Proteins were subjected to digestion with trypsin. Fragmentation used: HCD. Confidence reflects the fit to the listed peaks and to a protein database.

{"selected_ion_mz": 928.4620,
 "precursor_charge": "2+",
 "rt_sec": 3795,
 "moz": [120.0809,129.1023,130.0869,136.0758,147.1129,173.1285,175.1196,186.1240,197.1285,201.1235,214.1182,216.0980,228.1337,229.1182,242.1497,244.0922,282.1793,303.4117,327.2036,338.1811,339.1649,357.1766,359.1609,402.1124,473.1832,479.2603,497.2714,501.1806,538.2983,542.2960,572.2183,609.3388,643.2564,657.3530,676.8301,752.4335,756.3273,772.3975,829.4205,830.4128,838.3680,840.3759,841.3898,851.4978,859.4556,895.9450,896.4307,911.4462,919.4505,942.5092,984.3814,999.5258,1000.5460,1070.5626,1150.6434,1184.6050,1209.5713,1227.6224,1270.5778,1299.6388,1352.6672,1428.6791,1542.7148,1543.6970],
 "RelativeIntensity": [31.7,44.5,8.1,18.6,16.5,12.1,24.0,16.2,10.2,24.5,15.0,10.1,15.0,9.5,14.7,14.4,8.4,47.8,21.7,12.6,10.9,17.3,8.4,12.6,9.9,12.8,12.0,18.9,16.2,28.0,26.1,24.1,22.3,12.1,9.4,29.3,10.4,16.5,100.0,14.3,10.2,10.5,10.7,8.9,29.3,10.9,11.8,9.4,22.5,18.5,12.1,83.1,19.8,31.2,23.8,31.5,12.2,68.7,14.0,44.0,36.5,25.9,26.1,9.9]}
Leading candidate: LSINEDNAGIGYASLYR
Assignment confidence: 99%
Mods: none
Mass error: -0.9 ppm
Bonds covered: 14 of 16
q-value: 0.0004
Neutral mass: 1854.909 Da
Order not fixed by the main ion series: L1-S2, S14-L15
Fragment annotation: 136.08 [immonium Y] | 173.13 [a2] | 175.12 [y1] | 201.12 [b2] | 228.13 [GIG internal] | 242.15 [AGI internal] | 338.18 [y2] | 339.16 [INE-18 internal] | 357.18 [INE internal] | 538.30 [y4] | 609.34 [y5] | 772.40 [y6] | 829.42 [y7] | 840.38 [b8-17] | 919.45 [precursor-18^2] | 942.51 [y8] | 999.53 [y9] | 1070.56 [y10] | 1184.61 [y11] | 1299.64 [y12] | 1428.68 [y13] | 1542.71 [y14]